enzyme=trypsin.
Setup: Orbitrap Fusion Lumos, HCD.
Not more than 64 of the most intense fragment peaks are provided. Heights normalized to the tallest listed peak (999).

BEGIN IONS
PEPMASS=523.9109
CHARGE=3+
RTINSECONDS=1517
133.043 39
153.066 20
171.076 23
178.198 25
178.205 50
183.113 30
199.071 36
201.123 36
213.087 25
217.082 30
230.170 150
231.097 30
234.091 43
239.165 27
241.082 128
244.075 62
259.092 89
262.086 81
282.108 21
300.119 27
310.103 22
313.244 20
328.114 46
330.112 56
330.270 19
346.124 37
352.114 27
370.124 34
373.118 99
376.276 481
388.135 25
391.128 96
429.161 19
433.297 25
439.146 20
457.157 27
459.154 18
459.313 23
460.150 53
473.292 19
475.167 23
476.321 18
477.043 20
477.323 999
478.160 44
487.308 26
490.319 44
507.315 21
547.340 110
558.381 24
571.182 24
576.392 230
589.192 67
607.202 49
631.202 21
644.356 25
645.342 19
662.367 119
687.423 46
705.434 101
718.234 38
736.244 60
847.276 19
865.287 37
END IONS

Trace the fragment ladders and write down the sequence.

Neutral precursor mass: 1568.711 Da, from m/z 523.9109 at charge 3+.

y ladder as read from the C-terminus, with water plus a proton (19.018) as the base:
y1 376.276: +357.258 = K(+229.16)
y2 477.323: +101.047 = T
y3 576.392: +99.069 = V
y4 705.434: +129.042 = E
From the final y ion to the whole peptide (MH+): 864.28 = residues not identified by this step

b ladder, starting at 1.007 for a proton, read from the N-terminus:
b2 262.086: +261.079 = tentatively C(+57.02) + T, or M(+15.99) + N, order unknown
b3 391.128: +129.042 = E
b4 478.160: +87.032 = S
b5 607.202: +129.042 = E
b6 736.244: +129.042 = E
b7 865.287: +129.043 = E

Putting the steps together: [261.079 Da]ESEEEEVTK(tmt). This is not a full sequence.

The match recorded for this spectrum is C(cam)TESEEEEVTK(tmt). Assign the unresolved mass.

C(cam)T accounts for the 261.079 gap (calc. 261.078).
The whole peptide comes to 1568.708 Da, against 1568.711 measured.

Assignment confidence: 99%
Ion assignments: 133.04 a1, 183.11 int(VT-H2O), 199.07 int(ES-H2O), 201.12 int(VT), 213.09 int(TE-H2O), 217.08 int(ES), 230.17 whole tag, 231.10 int(TE), 234.09 a2, 239.17 y2(2+), 241.08 int(EE-H2O), 244.08 b2-H2O, 259.09 int(EE), 262.09 b2, 328.11 int(ESE-H2O), 346.12 int(ESE), 370.12 int(EEE-H2O), 373.12 b3-H2O, 376.28 y1, 388.14 int(EEE), 391.13 b3, 459.31 y2-H2O, 460.15 b4-H2O, 475.17 int(ESEE), 477.32 y2, 478.16 b4, 558.38 y3-H2O, 576.39 y3, 589.19 b5-H2O, 607.20 b5, 687.42 y4-H2O, 705.43 y4, 718.23 b6-H2O, 736.24 b6, 847.28 b7-H2O, 865.29 b7